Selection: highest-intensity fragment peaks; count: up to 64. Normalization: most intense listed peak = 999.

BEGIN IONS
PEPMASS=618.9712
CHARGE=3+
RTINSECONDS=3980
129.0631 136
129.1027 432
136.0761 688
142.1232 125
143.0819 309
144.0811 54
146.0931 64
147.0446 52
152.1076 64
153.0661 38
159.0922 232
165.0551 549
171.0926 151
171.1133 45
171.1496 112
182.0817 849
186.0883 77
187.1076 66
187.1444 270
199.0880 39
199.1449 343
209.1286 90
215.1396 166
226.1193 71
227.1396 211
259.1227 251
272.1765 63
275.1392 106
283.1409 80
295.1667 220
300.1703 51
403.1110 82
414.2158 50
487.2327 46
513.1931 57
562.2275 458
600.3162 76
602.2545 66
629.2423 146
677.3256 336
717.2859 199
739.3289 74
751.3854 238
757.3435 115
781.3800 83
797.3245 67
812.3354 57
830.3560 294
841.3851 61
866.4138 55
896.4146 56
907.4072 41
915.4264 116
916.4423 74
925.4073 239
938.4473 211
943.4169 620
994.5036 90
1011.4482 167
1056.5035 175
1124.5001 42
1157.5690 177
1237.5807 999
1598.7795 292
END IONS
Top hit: AGQPTGWYKDLRHYY (confidence 90%)
Theoretical neutral mass: 1853.8849 Da | Error: +3.7 ppm | Backbone bonds with an ion: 6 of 14 | Protein's organism: Homo sapiens | Neutral mass: 1853.892 Da | Residues whose order the peaks leave open: A1-Q3, P4-W7, L11-Y14
Assigned peaks:
182.0817	y1
751.3854	y5
866.4138	y6
994.5036	y7
1157.5690	y8
1598.7795	y12
283.1409	internal-GQP
136.0761	Imm-Y
159.0922	Imm-W

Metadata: The sample was sourced from Homo sapiens. Experimental condition: extract: MHC class I immunoprecipitated peptides. Enzyme: none (no digestion step). Acquisition instrument: orbitrap.